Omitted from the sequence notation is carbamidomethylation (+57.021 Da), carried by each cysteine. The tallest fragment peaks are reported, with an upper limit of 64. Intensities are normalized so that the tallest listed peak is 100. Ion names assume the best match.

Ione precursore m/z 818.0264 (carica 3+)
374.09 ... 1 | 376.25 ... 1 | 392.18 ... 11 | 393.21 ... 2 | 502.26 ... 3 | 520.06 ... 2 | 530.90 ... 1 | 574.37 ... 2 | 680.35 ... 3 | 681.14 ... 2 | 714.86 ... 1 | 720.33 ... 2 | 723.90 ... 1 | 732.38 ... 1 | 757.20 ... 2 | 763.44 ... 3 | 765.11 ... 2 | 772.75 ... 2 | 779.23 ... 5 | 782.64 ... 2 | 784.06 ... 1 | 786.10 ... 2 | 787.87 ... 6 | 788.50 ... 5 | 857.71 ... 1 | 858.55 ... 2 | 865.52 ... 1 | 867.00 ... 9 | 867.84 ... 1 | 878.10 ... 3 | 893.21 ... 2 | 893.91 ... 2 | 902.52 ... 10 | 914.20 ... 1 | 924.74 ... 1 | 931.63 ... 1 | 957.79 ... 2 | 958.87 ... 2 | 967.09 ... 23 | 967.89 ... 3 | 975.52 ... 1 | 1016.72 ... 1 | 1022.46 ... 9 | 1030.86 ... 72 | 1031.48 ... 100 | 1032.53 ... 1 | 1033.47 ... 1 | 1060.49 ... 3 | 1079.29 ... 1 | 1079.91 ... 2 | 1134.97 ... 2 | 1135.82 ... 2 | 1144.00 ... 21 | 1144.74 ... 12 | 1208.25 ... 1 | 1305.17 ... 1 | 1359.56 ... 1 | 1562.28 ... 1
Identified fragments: y3 392.18 | y3 13C 393.21 | y4-H2O 502.26 | y4 520.06 | b9++ 574.37 | b11++ 680.35 | b13++ 787.87 | b15++ 867.00 | y8 878.10 | b16++ 902.52 | b17++ 967.09 | b18++ 1030.86 | b8 1060.49 | b20-H2O++ 1134.97 | b20++ 1144.00
Call: TNFHQRFESPDSQASAEQPEM[Oxidation] - almost certain, 99%
Modified residues: oxidation on M21; Calculated mass: 2451.0397 Da; Error: +7.2 ppm; Intensity explained: 48%; Bond coverage: 9 of 20; Taxon: Mus musculus; Neutral mass: 2451.057 Da; Residues the ladder does not order: T1-E8, P10-D11, S12-Q13, A14-S15, P19-E20

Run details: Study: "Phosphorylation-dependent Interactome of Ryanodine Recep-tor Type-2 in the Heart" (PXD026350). Material from Mus musculus was analysed. Sample details: material: heart ventricle lysate. Digestion enzyme: trypsin. Instrument and fragmentation method: LTQ Orbitrap Discovery, CID. Fragments were measured at unit resolution, so match them within 0.5 m/z.